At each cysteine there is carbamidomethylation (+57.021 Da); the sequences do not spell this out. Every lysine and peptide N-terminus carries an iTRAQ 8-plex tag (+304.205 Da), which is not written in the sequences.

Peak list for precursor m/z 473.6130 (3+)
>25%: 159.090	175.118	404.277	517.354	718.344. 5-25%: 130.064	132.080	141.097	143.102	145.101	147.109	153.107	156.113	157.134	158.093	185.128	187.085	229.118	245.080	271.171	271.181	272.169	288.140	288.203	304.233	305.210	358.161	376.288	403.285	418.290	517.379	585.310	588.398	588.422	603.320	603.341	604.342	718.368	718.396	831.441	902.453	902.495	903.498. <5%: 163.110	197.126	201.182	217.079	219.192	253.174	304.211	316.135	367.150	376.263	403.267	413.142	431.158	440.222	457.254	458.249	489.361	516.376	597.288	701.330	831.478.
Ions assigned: 175.118 is y1 +R, 288.203 is y2 +L, 603.320 is y4 +EW, 718.344 is y5 +D, 404.277 is b1 +V, 588.398 is b3 +LA, 158.093 is y1-NH3, 271.171 is y2-NH3, 457.254 is y3-NH3, 585.310 is y4-H2O, 489.361 is a2, 157.134 is int. LA-CO, 185.128 is int. LA, 229.118 is int. ID, 159.090 is Imm-W, 305.210 is whole tag
Peptide: VLAIDEWLR [confident, 99%]
Modified residues: only the fixed ones; Formula: C59[13C]7H107N16[15N]O17; Calculated monoisotopic mass: 1417.8236 Da; Bond coverage: 6 of 8; Precursor neutral mass: 1417.817 Da; Stretches of unproven order: L2-A3, E6-W7

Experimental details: Taxon: Arachis hypogaea. Recorded for this sample: run type: fraction series; material: shell; extract: high-pH reversed-phase peptide fraction; itraq channels: mixed treatment conditions. Proteolysis was carried out with trypsin. Instrument = TripleTOF 5600.